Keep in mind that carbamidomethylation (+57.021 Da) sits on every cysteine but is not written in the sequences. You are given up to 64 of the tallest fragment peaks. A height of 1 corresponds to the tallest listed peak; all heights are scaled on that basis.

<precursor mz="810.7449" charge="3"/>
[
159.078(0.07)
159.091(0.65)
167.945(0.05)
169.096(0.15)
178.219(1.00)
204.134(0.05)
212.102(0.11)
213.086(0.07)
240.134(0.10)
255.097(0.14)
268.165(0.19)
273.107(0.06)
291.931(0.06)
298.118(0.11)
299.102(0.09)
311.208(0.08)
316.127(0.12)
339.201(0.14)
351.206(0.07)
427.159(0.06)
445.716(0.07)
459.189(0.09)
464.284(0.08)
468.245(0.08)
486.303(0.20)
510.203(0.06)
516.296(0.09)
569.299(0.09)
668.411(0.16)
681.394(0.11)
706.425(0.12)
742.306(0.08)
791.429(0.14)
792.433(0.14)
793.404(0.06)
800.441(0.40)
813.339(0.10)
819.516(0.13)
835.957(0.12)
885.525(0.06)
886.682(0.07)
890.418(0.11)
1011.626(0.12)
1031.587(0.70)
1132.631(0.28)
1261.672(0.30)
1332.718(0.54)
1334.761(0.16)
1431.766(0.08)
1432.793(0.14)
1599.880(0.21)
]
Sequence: (+42.01)-TEWETAAPAVAETPDIK(+114.04)LFGK
Estimated confidence: near certain, 99%
Chemical formula: C110H168N26O36; Theoretical neutral mass: 2429.2115 Da; Explained intensity: 65%; Cleavages seen: 14 of 20; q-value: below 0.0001; Taxon: Homo sapiens; Precursor neutral mass: 2429.213 Da; Residues the ladder does not order: T1-E2, E4-A6, P8-A9, P14-D15, G20-K21
Fragment assignments: 1031.59 y8, 159.09 imm W, 1332.72 y11, 800.44 y14++, 1261.67 y10, 1132.63 y9, 1599.88 y14, 268.17 int. PAV, 169.10 int. AP, 255.10 b2-H2O, 791.43 y14-H2O++, 339.20 int. APAV, 819.52 y6, 706.43 y5, 316.13 int. EW, 835.96 y15++, 298.12 int. EW-H2O, 681.39 int. PDIK(+114.04)L, 813.34 b7-H2O, 240.13 int. AAP, 516.30 y8++, 459.19 b3, 468.25 int. PAVAE, 1431.77 y12, 742.31 b6-H2O, 464.28 y4, 213.09 int. PD, 351.21 y3, 273.11 b2, 204.13 y2

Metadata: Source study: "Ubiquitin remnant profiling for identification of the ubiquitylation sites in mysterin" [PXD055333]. The sample under study is from Homo sapiens. The sample: strain: HEK293T; material: cells; genotype: mysterin RING finger and ATPase mutant (H4014N/K2426A/K2775A) overexpression; extract: K-ε-GG ubiquitin remnant peptide enrichment. The proteins underwent trypsin digestion. Spectra were acquired by HCD fragmentation; the instrument was Orbitrap Fusion Lumos.